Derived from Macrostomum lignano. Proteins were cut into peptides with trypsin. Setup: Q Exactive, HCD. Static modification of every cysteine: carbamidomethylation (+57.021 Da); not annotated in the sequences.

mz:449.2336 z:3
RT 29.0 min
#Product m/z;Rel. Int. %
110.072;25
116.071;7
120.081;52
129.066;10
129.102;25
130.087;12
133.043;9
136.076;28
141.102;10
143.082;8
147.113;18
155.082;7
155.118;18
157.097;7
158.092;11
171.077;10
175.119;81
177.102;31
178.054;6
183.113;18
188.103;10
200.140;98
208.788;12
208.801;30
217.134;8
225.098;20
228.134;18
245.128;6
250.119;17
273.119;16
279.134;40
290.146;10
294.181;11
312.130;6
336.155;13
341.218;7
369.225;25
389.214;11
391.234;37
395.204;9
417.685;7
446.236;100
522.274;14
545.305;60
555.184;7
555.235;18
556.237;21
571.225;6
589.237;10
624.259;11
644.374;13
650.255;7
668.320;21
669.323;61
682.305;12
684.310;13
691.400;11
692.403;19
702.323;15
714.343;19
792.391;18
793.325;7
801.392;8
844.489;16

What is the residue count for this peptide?
It contains 12 residues.

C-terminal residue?
Arginine (R)

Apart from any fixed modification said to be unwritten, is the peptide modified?
None to report.

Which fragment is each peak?
175.12 = y1, 290.15 = y2, 389.21 = y3, 446.24 = y4, 545.31 = y5, 644.37 = y6, 844.49 = y8, 589.24 = b5, 702.32 = b6, 801.39 = b7, 158.09 = y1-17, 273.12 = y2-17, 571.23 = b5-18, 684.31 = b6-18, 250.12 = a2, 312.13 = int SHS, 110.07 = imm. H, 136.08 = imm. Y

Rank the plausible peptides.
NYSHSLVVGVDR (confidence 99%)

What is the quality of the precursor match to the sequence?
Compared with the calculated m/z (449.2335), the error amounts to +0.3 ppm.